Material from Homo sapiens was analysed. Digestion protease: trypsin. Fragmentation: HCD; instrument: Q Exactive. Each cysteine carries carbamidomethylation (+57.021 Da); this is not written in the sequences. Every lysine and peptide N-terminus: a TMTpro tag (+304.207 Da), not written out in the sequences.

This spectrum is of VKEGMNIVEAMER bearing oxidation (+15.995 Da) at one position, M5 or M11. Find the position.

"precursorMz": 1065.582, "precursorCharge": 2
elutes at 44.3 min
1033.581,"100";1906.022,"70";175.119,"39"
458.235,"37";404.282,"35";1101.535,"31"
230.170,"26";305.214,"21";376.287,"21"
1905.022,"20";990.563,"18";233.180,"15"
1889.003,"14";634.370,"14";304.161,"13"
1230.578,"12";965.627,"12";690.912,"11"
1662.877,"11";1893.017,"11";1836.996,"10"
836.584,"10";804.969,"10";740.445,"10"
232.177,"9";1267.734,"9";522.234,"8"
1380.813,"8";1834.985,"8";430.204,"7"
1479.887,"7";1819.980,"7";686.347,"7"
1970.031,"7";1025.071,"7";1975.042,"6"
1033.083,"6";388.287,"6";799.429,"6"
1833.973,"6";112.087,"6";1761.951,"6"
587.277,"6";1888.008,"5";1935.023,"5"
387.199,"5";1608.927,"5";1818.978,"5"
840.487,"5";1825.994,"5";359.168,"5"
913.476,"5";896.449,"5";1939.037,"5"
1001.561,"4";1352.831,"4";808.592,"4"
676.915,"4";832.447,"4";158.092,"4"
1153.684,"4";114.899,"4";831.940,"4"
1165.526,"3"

Judged by b6++ at 634.370, b7++ at 690.912 and b9++ at 804.969, the fit is to M11 and not to M5. It is on M11, making the peptide VKEGMNIVEAM(ox)ER.

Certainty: firm
Peaks accounted for: 175.12 [y1]; 304.16 [y2]; 522.23 [y4]; 1165.53 [y10]; 404.28 [b1]; 836.58 [b2]; 965.63 [b3]; 1153.68 [b5]; 1267.73 [b6]; 634.37 [b6++]; 1380.81 [b7]; 690.91 [b7++]; 1479.89 [b8]; 740.45 [b8++]; 1608.93 [b9]; 804.97 [b9++]; 840.49 [b10++]; 158.09 [y1-NH3]; 387.20 [y3-CH4SO]; 458.24 [y4-CH4SO]; 587.28 [y5-CH4SO]; 686.35 [y6-CH4SO]; 799.43 [y7-CH4SO]; 913.48 [y8-CH4SO]; 1101.54 [y10-CH4SO]; 1230.58 [y11-CH4SO]; 1662.88 [y12-CH4SO]; 376.29 [a1]; 808.59 [a2]; 1033.58 [precursor-CH4SO++]; 112.09 [R-NH3 immonium]; 305.21 [tag ion]